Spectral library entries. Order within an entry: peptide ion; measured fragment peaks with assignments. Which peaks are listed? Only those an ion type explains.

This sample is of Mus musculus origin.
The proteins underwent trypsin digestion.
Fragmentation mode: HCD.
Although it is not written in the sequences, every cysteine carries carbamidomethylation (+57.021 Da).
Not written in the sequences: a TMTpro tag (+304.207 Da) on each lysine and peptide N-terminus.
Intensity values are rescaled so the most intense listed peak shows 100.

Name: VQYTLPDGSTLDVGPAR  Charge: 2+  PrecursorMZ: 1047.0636
{141.102, 1} "int PA-CO"
{155.082, 1} "int GP"
{157.108, 1} "y1-H2O"
{158.092, 2} "y1-NH3"
{169.097, 2} "int PA"
{175.119, 14} "y1"
{213.087, 1} "int PD"
{226.119, 2} "int GPA"
{270.109, 2} "int PDG"
{305.214, 14} "intact tag"
{326.183, 8} "y3-NH3"
{343.209, 3} "y3"
{376.288, 19} "a1"
{383.204, 10} "y4-NH3"
{400.231, 13} "y4"
{404.283, 49} "b1"
{482.273, 4} "y5-NH3"
{499.299, 100} "y5"
{504.348, 2} "a2"
{532.342, 32} "b2"
{597.299, 3} "y6-NH3"
{614.326, 7} "y6"
{667.410, 8} "a3"
{695.406, 24} "b3"
{727.410, 3} "y7"
{768.459, 3} "a4"
{778.443, 9} "b4-H2O"
{796.453, 34} "b4"
{828.459, 3} "y8"
{881.542, 7} "a5"
{891.527, 13} "b5-H2O"
{909.537, 42} "b5"
{915.489, 3} "y9"
{954.502, 3} "y10-H2O"
{955.492, 1} "y10-NH3"
{972.511, 99} "y10"
{1038.058, 13} "precursor-H2O^2"
{1070.511, 2} "y11-NH3"
{1087.537, 5} "y11"
{1121.617, 18} "b7"
{1166.582, 3} "y12-H2O"
{1167.565, 3} "y12-NH3"
{1184.591, 83} "y12"
{1265.671, 2} "b9"
{1297.678, 20} "y13"
{1366.719, 1} "b10"
{1380.711, 2} "y14-H2O"
{1398.725, 27} "y14"
{1479.807, 2} "b11"
{1543.783, 1} "y15-H2O"
{1561.790, 24} "y15"
{1576.831, 1} "b12-H2O"
{1594.833, 17} "b12"
{1671.835, 5} "y16-H2O"
{1672.821, 16} "y16-NH3"
{1689.846, 31} "y16"
{1693.901, 5} "b13"
{1750.922, 2} "b14"
Confidence in the match: 0.99

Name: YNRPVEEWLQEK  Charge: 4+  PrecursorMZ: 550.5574
{136.076, 58} "Y immonium"
{159.092, 34} "W immonium"
{226.164, 3} "y1^2"
{241.082, 6} "int EE-H2O"
{242.150, 4} "int LQ"
{258.109, 4} "int QE"
{259.093, 1} "int EE"
{281.680, 7} "y2-H2O^2"
{305.214, 7} "intact tag"
{345.710, 8} "y3-H2O^2"
{369.714, 2} "b3^2"
{451.321, 100} "y1"
{467.776, 3} "b5^2"
{532.298, 9} "b6^2"
{562.353, 8} "y2-H2O"
{580.364, 53} "y2"
{596.818, 67} "b7^2"
{680.852, 2} "b8-H2O^2"
{689.858, 95} "b8^2"
{690.406, 2} "y3-H2O"
{691.396, 25} "y3-NH3"
{708.422, 18} "y3"
{746.400, 32} "b9^2"
{810.429, 8} "b10^2"
{1164.630, 1} "a7"
{1192.630, 6} "b7"
{1378.713, 3} "b8"
Confidence in the match: 0.99

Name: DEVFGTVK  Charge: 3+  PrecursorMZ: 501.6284
{120.081, 95} "F immonium"
{141.066, 2} "int GT-H2O"
{159.077, 4} "int GT"
{173.129, 10} "int TV-CO"
{177.102, 1} "int FG-CO"
{183.113, 2} "int TV-H2O"
{201.123, 2} "int TV"
{205.097, 4} "int FG"
{275.698, 5} "y2^2"
{288.135, 9} "int FGT-H2O"
{305.214, 3} "intact tag"
{306.145, 2} "int FGT"
{317.217, 2} "y3-H2O^2"
{345.728, 11} "y4-H2O^2"
{419.262, 3} "y5-H2O^2"
{420.242, 9} "b1"
{451.320, 100} "y1"
{495.626, 4} "precursor-H2O^3"
{521.290, 5} "a2"
{549.284, 48} "b2"
{550.389, 31} "y2"
{620.358, 11} "a3"
{630.343, 5} "b3-H2O"
{633.426, 1} "y3-H2O"
{648.352, 98} "b3"
{651.437, 7} "y3"
{690.448, 19} "y4-H2O"
{708.458, 17} "y4"
{767.427, 4} "a4"
{795.422, 24} "b4"
{837.517, 8} "y5-H2O"
{852.443, 19} "b5"
{855.527, 3} "y5"
{925.496, 2} "a6"
{935.480, 21} "b6-H2O"
{953.491, 8} "b6"
Confidence in the match: 0.99

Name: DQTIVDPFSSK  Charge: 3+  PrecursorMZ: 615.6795
{120.081, 28} "F immonium"
{185.092, 9} "int DP-CO"
{213.087, 9} "int DP"
{215.103, 3} "int VD"
{217.134, 49} "int PF-CO"
{235.108, 3} "int FS"
{245.129, 20} "int PF"
{305.214, 7} "intact tag"
{312.156, 2} "int VDP"
{314.150, 5} "int PFS-H2O"
{328.187, 4} "int IVD"
{332.161, 11} "int PFS"
{360.155, 7} "int DPF"
{420.242, 17} "b1"
{426.252, 9} "y5-H2O^2"
{435.257, 20} "y5^2"
{447.188, 4} "int DPFS"
{451.321, 70} "y1"
{492.770, 5} "y6^2"
{520.342, 2} "y2-H2O"
{538.353, 57} "y2"
{548.301, 20} "b2"
{607.373, 5} "y3-H2O"
{621.354, 7} "a3"
{625.384, 100} "y3"
{631.338, 39} "b3-H2O"
{649.348, 81} "b3"
{734.437, 10} "a4"
{744.421, 9} "b4-H2O"
{754.441, 4} "y4-H2O"
{762.432, 64} "b4"
{772.453, 31} "y4"
{851.496, 5} "y5-H2O"
{861.501, 35} "b5"
{869.506, 55} "y5"
{958.517, 3} "b6-H2O"
{966.521, 2} "y6-H2O"
{976.527, 86} "b6"
{984.532, 13} "y6"
{1083.600, 4} "y7"
Confidence in the match: 0.99

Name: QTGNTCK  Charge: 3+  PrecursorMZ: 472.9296
{159.076, 4} "int TG"
{172.072, 6} "int GN"
{188.103, 2} "int NT-CO"
{198.087, 4} "int NT-H2O"
{216.098, 9} "int NT"
{255.109, 3} "int TGN-H2O"
{262.086, 3} "int TC"
{273.119, 5} "int TGN"
{297.667, 2} "y2-NH3^2"
{305.214, 26} "intact tag"
{306.179, 8} "y2^2"
{356.703, 2} "y3^2"
{374.168, 2} "int TGNT"
{405.279, 7} "a1"
{433.273, 54} "b1"
{451.320, 100} "y1"
{506.327, 3} "a2"
{516.311, 3} "b2-H2O"
{517.296, 2} "b2-NH3"
{534.321, 23} "b2"
{563.349, 2} "a3"
{573.332, 2} "b3-H2O"
{591.342, 34} "b3"
{594.323, 2} "y2-NH3"
{611.351, 44} "y2"
{677.389, 5} "a4"
{705.385, 31} "b4"
{712.400, 10} "y3"
{788.422, 2} "b5-H2O"
{806.432, 4} "b5"
Confidence in the match: 0.99